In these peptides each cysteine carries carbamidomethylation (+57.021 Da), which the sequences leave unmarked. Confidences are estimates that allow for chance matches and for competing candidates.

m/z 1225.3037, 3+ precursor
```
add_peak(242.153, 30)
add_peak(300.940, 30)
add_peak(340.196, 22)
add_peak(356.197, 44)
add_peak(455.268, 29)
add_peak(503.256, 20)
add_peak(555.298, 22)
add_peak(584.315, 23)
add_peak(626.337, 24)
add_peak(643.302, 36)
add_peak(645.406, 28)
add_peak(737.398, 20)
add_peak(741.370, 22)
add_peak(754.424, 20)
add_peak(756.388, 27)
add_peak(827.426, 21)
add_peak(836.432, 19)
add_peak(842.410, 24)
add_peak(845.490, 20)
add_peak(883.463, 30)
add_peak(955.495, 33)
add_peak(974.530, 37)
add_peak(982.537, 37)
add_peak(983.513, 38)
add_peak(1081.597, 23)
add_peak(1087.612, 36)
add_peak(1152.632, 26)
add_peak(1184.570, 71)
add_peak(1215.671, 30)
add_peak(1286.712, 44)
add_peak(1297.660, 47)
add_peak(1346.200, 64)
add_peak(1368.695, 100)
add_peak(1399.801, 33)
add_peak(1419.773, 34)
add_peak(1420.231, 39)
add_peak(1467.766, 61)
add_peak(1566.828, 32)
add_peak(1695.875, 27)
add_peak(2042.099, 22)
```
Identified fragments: y23^2 at 1297.660 | y24^2 +P at 1346.200 | b4 at 503.256 | b7 +GYL at 836.432 | y26-NH3^2 at 1467.766 | b3-H2O at 356.197
Top hit: YPLEGYLFPATYTFPVGDKPTVQQIAEEMIQK
Probability correct: 60%
Next best: none of these (prob. 40%)

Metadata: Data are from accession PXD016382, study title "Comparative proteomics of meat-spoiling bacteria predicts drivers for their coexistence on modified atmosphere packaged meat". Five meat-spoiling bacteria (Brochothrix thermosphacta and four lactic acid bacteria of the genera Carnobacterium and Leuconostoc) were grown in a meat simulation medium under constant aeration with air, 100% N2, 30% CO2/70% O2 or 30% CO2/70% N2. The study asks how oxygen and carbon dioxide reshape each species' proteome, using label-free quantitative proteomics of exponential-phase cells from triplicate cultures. The sample: material: bacterial cells; medium: meat simulation medium; time: exponential growth phase. The proteins had been digested by trypsin. Instrument: Q Exactive HF-X; fragmentation: HCD.